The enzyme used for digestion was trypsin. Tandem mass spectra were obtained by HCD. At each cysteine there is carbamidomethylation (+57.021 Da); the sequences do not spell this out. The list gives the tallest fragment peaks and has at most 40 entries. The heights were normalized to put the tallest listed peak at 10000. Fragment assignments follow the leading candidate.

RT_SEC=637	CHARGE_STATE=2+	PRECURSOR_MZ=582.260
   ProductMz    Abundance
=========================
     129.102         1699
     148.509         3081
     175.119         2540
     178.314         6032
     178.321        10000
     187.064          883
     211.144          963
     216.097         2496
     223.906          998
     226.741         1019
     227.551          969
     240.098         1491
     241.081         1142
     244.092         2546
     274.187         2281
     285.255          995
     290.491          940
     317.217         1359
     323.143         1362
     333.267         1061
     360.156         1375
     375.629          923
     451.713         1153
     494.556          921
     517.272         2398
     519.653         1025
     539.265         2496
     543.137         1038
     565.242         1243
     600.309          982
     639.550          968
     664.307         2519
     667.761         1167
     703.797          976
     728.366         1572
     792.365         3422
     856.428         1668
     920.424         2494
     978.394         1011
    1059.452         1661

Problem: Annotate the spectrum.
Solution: 175.119 is y1 +R; 274.187 is y2 +V; 517.272 is y4 +NE; 664.307 is y5 +M(+15.99); 792.365 is y6 +Q; 920.424 is y7 +Q; 244.092 is b2 +NE; 600.309 is y5-CH4SO; 728.366 is y6-CH4SO; 856.428 is y7-CH4SO; 451.713 is y7-H2O++; 216.097 is a2

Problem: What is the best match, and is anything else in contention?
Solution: NEQQM(+15.99)NEVR
How sure: 0.99
Alternative assignments: nothing close

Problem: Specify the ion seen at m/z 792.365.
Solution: mz=792.365; ion=y6; description=the last 6 residues (QMNEVR), charge 1+